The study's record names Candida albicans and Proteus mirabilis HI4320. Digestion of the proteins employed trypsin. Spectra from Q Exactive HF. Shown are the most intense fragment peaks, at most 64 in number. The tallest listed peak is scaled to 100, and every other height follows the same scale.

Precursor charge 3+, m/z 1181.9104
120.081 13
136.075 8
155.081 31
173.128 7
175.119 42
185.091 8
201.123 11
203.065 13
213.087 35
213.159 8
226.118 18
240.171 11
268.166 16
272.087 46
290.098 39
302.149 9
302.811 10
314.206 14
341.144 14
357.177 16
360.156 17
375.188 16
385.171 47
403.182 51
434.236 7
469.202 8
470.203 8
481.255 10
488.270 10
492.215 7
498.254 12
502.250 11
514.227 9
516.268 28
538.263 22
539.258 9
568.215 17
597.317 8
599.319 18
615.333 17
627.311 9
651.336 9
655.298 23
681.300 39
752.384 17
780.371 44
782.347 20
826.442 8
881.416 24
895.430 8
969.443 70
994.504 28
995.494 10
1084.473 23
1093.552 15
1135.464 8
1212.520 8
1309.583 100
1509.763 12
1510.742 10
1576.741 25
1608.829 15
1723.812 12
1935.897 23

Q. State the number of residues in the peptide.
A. 32 residues in total.

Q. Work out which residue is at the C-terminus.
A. Arginine (R).

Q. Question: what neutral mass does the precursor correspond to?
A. The m/z less the proton mass (1.00728), all multiplied by 3, is 3542.709 Da.

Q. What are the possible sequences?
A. SDSLIVLTPSDHMLVPDFPGLPQDGC[+57.0215]TITFDR
Est. probability: 99%

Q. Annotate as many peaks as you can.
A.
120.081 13 imm. F
136.075 8 unknown
155.081 31 int. PG
173.128 7 int. SL-CO
175.119 42 y1+
185.091 8 int. PS
201.123 11 int. SL
203.065 13 b2+
213.087 35 int. PD
213.159 8 int. IV
226.118 18 int. PQ
240.171 11 unknown
268.166 16 int. PGL
272.087 46 b3-H2O+
290.098 39 b3+
302.149 9 int. FPG
302.811 10 unknown
314.206 14 int. SLI
341.144 14 int. PQD
357.177 16 unknown
360.156 17 int. PDF
375.188 16 a4+
385.171 47 b4-H2O+
403.182 51 b4+
434.236 7 unknown
469.202 8 unknown
470.203 8 unknown
481.255 10 int. HMLV
488.270 10 a5+
492.215 7 unknown
498.254 12 b5-H2O+
502.250 11 unknown
514.227 9 int. PDFPG
516.268 28 b5+
538.263 22 y4+
539.258 9 unknown
568.215 17 int. PSDHM
597.317 8 b6-H2O+
599.319 18 unknown
615.333 17 b6+
627.311 9 int. PDFPGL
651.336 9 unknown
655.298 23 y11++
681.300 39 int. PSDHML
752.384 17 y6+
780.371 44 unknown
782.347 20 unknown
826.442 8 unknown
881.416 24 unknown
895.430 8 unknown
969.443 70 y8+
994.504 28 unknown
995.494 10 unknown
1084.473 23 y9+
1093.552 15 unknown
1135.464 8 unknown
1212.520 8 y10+
1309.583 100 y11+
1509.763 12 b14+
1510.742 10 unknown
1576.741 25 y14+
1608.829 15 b15+
1723.812 12 y15+
1935.897 23 y17+